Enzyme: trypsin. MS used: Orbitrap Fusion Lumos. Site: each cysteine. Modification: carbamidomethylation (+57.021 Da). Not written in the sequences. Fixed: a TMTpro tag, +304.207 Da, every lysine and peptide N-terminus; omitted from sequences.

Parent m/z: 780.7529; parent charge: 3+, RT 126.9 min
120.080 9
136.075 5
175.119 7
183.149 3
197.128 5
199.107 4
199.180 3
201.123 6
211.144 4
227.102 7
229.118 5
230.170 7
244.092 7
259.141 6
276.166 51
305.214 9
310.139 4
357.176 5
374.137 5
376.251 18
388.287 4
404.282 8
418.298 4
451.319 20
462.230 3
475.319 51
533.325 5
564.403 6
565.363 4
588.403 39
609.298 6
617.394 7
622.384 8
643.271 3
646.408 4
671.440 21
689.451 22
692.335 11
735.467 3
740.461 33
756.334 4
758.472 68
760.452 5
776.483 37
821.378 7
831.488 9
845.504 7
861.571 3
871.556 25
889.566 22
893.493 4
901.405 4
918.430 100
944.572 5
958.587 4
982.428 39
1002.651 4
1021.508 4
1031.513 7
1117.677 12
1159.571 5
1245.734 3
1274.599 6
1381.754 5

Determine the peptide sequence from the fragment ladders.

For precursor m/z 780.7529 and charge 3+: neutral mass 2339.237 Da.

The y ions, taken from the C-terminus, build up from water plus a proton (19.018):
y1 175.119: +156.101 = R
y2 276.166: +101.047 = T
y(n) 462.230: +186.064 = possibly W, or A + D, or E + G
y(n) 609.298: +147.068 = F
y(n) 756.334: +147.036 = M(+15.99)
y(n) 982.428: +226.094 = possibly E + P
Taking the last y ion from MH+ leaves 1357.82 = residues left unassigned

b-ion series, N-terminus onward, starting at 1.007 (a proton):
b1 376.251: +375.244 = A with the terminal +304.21
b2 475.319: +99.068 = V
b3 588.403: +113.084 = L/I
b4 689.451: +101.048 = T
b5 776.483: +87.032 = S
b6 889.566: +113.083 = L/I
b7 1002.651: +113.085 = L/I
b8 1117.677: +115.026 = D
b9 1245.734: +128.057 = Q

Between the cleavages of b 1245.734 and y 982.428, by the precursor mass: 113.09 = L/I

That gives AVLTSLLDQL[226.094 Da]M(ox)F[186.064 Da]TR; these steps do not settle the rest. L stands for leucine or isoleucine, which have the same mass.

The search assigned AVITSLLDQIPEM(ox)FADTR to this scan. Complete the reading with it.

226.094 = PE (calculated 226.095)
186.064 = AD (calculated 186.064)
The peptide's calculated mass is 2339.237 Da.

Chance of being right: 99%
Fragment ions:
175.12,y1 +R
276.17,y2 +T
462.23,y4 +AD
609.30,y5 +F
756.33,y6 +M(ox)
982.43,y8 +PE
376.25,b1 +A
475.32,b2 +V
588.40,b3 +I
689.45,b4 +T
776.48,b5 +S
889.57,b6 +L
1002.65,b7 +L
1117.68,b8 +D
1245.73,b9 +Q
259.14,y2-NH3
692.34,y6-CH4SO
821.38,y7-CH4SO
918.43,y8-CH4SO
1031.51,y9-CH4SO
1159.57,y10-CH4SO
1274.60,y11-CH4SO
671.44,b4-H2O
758.47,b5-H2O
871.56,b6-H2O
861.57,a6
183.15,int. IP-CO
199.11,int. PE-CO
201.12,int. SL
211.14,int. IP
227.10,int. PE
229.12,int. LD
244.09,int. DQ
357.18,int. LDQ
374.14,int. PEM(ox)
120.08,immonium F
305.21,tag ion